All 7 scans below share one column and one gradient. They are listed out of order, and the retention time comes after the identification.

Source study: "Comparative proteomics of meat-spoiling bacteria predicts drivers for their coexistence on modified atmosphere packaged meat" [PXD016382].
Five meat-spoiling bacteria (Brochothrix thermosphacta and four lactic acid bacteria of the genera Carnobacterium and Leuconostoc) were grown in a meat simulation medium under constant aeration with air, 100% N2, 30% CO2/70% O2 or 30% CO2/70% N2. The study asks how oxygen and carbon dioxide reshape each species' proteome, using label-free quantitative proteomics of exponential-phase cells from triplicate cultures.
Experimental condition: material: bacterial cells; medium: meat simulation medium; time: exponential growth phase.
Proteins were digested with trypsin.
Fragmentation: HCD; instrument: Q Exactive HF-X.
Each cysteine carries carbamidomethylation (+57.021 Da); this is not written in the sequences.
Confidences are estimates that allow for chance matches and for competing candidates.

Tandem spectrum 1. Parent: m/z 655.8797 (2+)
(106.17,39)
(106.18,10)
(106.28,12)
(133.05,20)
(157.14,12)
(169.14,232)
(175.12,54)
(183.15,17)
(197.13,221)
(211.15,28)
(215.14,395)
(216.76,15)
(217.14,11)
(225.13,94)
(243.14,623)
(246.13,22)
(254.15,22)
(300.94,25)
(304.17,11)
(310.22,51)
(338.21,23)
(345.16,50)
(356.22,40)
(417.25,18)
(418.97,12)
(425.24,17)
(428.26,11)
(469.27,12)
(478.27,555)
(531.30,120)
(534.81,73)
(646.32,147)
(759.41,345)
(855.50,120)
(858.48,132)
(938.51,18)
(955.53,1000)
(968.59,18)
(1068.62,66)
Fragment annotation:
169.14 int(PV-CO)
175.12 y1
183.15 int(LP-CO)
197.13 int(PV)
211.15 int(LP)
215.14 a2
225.13 b2-H2O
243.14 b2
304.17 y2
310.22 int(LPV)
338.21 b3-H2O
356.22 b3
417.25 y3
425.24 int(PVID)
469.27 y8-H2O++
478.27 y8++
531.30 y4
534.81 y9++
646.32 y5
759.41 y6
858.48 y7
938.51 y8-NH3
955.53 y8
1068.62 y9
Sequence: ELLPVIDNLER (confidence 0.99)
Elution time: 57.1 minutes

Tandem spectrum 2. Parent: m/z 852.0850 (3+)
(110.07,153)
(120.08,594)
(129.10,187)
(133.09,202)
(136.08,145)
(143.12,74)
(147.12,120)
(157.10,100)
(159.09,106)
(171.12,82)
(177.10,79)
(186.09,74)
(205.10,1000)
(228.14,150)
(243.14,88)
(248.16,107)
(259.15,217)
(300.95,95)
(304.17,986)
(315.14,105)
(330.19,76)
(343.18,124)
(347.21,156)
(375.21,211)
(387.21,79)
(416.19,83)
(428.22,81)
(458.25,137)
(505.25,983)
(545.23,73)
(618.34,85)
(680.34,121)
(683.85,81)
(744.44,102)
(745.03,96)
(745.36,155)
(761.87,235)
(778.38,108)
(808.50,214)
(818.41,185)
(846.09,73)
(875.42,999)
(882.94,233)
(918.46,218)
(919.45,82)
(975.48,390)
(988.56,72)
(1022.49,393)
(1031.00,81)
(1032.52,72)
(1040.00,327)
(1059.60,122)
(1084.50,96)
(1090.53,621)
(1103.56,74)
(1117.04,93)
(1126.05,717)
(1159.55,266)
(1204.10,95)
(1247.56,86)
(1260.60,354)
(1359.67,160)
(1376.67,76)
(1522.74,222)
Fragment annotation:
110.07 imm H
120.08 imm F
129.10 y1-H2O
136.08 imm Y
143.12 int(VA-CO)
147.12 y1
157.10 int(GV)
171.12 int(VA)
177.10 a2
186.09 int(NA)
205.10 b2
228.14 int(GVA)
243.14 int(EI)
248.16 y2
304.17 b3
315.14 int(ENA)
347.21 a4
375.21 b4
416.19 int(ATEN)
428.22 int(NAEI)
458.25 b5-H2O
505.25 y4
618.34 y5
680.34 y11++
761.87 y12++
818.41 y13++
846.09 precursor-H2O+++
875.42 y7
882.94 y14++
918.46 y15++
975.48 y16++
1022.49 y8
1031.00 y17-H2O++
1040.00 y17++
1090.53 y18++
1117.04 y19-H2O++
1126.05 y19++
1159.55 y9
1204.10 y21++
1260.60 y10
1359.67 y11
1522.74 y12
Sequence: FGVATENAEIYVTHFPCLPCTK (confidence 0.99)
Elution time: 55.6 minutes

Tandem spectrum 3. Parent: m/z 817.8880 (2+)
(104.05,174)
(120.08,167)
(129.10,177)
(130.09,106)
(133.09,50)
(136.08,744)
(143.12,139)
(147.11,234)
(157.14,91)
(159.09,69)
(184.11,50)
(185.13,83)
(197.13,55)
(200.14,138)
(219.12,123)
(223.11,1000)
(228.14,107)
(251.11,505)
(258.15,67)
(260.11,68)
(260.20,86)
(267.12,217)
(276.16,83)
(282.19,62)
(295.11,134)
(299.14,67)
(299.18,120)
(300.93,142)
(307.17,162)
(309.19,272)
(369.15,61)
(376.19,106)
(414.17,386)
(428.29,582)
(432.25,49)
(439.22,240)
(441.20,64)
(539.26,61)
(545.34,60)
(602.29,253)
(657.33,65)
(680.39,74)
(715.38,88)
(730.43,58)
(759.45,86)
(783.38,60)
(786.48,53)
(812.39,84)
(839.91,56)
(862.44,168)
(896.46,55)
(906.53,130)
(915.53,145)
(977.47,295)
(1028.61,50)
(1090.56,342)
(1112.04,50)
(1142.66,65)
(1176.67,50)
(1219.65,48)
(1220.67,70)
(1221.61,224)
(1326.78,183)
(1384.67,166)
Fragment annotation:
104.05 imm M
120.08 imm F
129.10 y1-H2O
130.09 y1-NH3
136.08 imm Y
147.11 y1
223.11 a2
251.11 b2
258.15 y2-H2O
267.12 int(YM-CO)
276.16 y2
295.11 int(YM)
376.19 int(LDF)
414.17 b3
439.22 y3
539.26 int(DFLY)
602.29 y4
715.38 y5
862.44 y6
977.47 y7
1090.56 y8
1221.61 y9
1384.67 y10
Sequence: SYYMLDFLYYEK (confidence 0.99)
Elution time: 62.1 minutes

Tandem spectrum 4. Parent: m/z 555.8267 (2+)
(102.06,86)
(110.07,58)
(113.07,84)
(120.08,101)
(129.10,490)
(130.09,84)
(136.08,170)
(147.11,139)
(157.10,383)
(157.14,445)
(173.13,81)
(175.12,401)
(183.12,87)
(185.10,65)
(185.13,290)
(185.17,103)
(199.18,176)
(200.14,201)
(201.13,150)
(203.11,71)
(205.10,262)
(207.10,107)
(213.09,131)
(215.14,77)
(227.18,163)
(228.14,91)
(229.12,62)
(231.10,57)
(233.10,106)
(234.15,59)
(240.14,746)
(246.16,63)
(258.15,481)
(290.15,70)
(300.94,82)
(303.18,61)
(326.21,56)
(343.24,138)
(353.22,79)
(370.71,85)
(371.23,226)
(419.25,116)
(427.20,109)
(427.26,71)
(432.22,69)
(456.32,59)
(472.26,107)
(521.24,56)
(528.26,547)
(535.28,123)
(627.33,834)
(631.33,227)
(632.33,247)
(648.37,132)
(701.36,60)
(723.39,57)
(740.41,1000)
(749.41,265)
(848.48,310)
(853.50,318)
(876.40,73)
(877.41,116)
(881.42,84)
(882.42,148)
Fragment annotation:
110.07 imm H
173.13 int(SL-CO)
175.12 y1
183.12 int(SL-H2O)
199.18 int(LL-CO)
201.13 int(SL)
227.18 int(LL)
240.14 b3-H2O
258.15 b3
290.15 y2
343.24 a4
353.22 b4-H2O
370.71 y6++
371.23 b4
427.26 y7++
528.26 y4
627.33 y5
723.39 y6-NH3
740.41 y6
853.50 y7
Sequence: GSLLLVTHDR (confidence 0.99)
Elution time: 38.5 minutes

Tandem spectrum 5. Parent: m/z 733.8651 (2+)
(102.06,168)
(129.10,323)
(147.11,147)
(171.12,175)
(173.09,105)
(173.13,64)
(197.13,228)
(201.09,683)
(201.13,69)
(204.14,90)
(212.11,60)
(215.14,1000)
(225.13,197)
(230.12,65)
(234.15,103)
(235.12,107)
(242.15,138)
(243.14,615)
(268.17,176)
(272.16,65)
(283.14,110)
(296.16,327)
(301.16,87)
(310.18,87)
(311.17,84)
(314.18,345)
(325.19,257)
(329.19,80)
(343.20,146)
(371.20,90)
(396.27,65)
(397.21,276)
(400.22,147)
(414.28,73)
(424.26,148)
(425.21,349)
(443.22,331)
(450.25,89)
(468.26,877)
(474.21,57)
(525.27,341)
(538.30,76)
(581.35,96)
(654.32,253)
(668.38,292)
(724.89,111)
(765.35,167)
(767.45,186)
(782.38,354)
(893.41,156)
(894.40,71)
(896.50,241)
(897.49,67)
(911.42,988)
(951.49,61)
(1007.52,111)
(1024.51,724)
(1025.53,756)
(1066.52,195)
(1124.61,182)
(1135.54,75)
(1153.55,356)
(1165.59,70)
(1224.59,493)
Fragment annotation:
102.06 a1
129.10 y1-H2O
147.11 y1
173.09 int(AE-CO)
201.09 int(AE)
215.14 a2
225.13 b2-H2O
243.14 b2
296.16 b3-H2O
310.18 y2
314.18 b3
397.21 y3
425.21 b4-H2O
443.22 b4
525.27 y5
538.30 b5-H2O
654.32 y6
765.35 y7-NH3
782.38 y7
893.41 y8-H2O
894.40 y8-NH3
911.42 y8
1024.51 y9
1135.54 y10-H2O
1153.55 y10
1224.59 y11
Sequence: ELAEIEQEGASYK (confidence 0.99)
Elution time: 39.5 minutes

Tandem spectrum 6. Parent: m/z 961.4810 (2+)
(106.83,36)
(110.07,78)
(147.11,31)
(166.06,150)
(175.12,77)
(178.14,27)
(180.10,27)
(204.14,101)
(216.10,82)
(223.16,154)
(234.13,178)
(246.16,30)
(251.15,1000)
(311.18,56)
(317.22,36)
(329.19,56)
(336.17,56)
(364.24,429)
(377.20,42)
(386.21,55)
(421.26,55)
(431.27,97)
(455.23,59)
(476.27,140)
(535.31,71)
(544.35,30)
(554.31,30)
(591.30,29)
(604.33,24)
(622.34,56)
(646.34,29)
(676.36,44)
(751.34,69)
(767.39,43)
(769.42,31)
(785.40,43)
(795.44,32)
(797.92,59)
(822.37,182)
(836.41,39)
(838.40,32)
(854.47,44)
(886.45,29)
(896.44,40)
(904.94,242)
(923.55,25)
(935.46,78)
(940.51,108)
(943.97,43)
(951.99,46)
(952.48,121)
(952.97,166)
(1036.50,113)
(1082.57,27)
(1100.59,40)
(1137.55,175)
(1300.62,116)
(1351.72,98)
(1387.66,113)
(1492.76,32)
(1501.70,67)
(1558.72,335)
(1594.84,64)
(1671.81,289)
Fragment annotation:
110.07 imm H
175.12 y1
223.16 a2
246.16 y2
251.15 b2
364.24 b3
377.20 y3
421.26 b4
476.27 y4
535.31 b5
591.30 y5
604.33 b6-H2O
622.34 b6
751.34 y6
767.39 b7-H2O
785.40 b7
822.37 y7
836.41 y15++
886.45 b8
904.94 y16++
935.46 y8
952.48 precursor-H2O++
952.97 precursor-NH3++
1036.50 y9
1082.57 b10-H2O
1100.59 b10
1137.55 y10
1300.62 y11
1387.66 y12
1501.70 y13
1558.72 y14
1671.81 y15
Sequence: LHIGNSYTTIACDVMAR (confidence 0.99)
Elution time: 50.2 minutes

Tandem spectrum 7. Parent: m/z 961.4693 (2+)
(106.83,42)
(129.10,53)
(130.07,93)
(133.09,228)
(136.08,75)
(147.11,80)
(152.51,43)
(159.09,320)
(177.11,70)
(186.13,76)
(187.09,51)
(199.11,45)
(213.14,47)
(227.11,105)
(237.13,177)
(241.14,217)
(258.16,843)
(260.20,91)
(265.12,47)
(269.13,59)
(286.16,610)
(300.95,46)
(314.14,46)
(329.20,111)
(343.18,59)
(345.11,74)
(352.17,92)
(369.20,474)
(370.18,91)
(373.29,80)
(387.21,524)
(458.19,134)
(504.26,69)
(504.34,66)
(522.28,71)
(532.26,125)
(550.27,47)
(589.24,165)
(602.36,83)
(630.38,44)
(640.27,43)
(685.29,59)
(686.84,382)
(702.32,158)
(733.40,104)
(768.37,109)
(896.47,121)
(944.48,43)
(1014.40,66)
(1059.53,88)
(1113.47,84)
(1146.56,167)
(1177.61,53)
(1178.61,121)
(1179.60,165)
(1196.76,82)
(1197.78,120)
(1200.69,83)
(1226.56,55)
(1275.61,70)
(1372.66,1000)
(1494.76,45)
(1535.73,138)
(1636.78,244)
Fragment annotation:
129.10 y1-H2O
136.08 imm Y
147.11 y1
159.09 imm W
199.11 int(PE-CO)
227.11 int(PE)
237.13 int(TY-CO)
258.16 a2
260.20 y2
265.12 int(TY)
286.16 b2
314.14 int(PES)
369.20 b3-H2O
387.21 b3
522.28 a4
532.26 b4-H2O
550.27 b4
602.36 y5
640.27 int(PESYY)
686.84 y11++
733.40 y6
768.37 y12++
896.47 y7
1059.53 y8
1146.56 y9
1275.61 y10
1372.66 y11
1535.73 y12
1636.78 y13
Sequence: WVTYPESYYMNEVIK (confidence 0.99)
Elution time: 56.0 minutes